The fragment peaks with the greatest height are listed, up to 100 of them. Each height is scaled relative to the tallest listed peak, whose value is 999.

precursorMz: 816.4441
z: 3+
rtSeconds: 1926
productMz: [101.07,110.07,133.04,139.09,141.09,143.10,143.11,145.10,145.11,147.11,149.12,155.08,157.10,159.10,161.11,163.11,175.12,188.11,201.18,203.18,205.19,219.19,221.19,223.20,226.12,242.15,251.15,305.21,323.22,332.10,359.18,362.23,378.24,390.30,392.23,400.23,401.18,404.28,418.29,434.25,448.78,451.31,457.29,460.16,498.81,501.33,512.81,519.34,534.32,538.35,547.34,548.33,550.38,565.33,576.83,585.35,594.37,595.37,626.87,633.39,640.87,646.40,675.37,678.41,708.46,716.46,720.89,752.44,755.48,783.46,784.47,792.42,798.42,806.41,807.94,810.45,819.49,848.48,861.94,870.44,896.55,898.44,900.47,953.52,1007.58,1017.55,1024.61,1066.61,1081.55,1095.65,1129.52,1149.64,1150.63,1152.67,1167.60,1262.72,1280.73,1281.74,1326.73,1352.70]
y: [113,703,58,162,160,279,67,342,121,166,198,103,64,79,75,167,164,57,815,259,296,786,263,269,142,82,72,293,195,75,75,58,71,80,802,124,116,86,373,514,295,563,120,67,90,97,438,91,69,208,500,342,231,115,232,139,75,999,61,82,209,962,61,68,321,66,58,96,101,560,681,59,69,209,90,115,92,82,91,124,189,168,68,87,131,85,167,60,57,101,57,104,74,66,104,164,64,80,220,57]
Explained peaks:
y1 +K[+304.2054]	451.31
y2 +S	538.35
y3 +G	595.37
y4 +I	708.46
y7 +GNQ	1007.58
y8 +C[+57.0215]	1167.60
y10 +GQ	1352.70
b1 +[+304.2054]-E	434.25
b2 +I	547.34
b3 +V	646.40
b4 +H	783.46
b4 2+	392.23
b5 +L	896.55
b5 2+	448.78
b6 +Q	1024.61
b6 2+	512.81
b7 +A	1095.65
b7 2+	548.33
b8 +G	1152.67
b8 2+	576.83
b9 +Q	1280.73
b9 2+	640.87
b10 2+ +C[+57.0215]	720.89
b12 2+ +GN	806.41
b13 2+ +Q	870.44
y5-NH3	819.49
b9-H2O	1262.72
b13-NH3 2+	861.94
a2	519.34
precursor-H2O 3+	810.45
LQ internal	242.15
HL internal	251.15
C[+57.0215]GN internal	332.10
immonium Q	101.07
immonium H	110.07
immonium C(cam)	133.04
Suggested sequence: [+304.2054]-EIVHLQAGQC[+57.0215]GNQIGSK[+304.2054] (0.99)
Chemical formula: C90[13C]14H175N31[15N]2O32S; Precursor mass error: -4.4 ppm; From protein: Tubulin beta chain (tub, A0A3S5HJG4); Residues: 3-19; Taxon: Penaeus vannamei; Residues whose order the peaks leave open: G11-N12

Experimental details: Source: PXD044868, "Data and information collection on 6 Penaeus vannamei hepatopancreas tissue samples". Organism(s): Penaeus vannamei. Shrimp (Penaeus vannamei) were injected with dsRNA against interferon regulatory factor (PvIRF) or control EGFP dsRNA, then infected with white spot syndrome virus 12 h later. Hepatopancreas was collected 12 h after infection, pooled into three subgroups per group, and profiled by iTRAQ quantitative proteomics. Recorded for this sample: material: hepatopancreas; treatment: white spot syndrome virus infection; time: 12 h post infection. Protein cleavage by trypsin. Instrument: Q Exactive HF.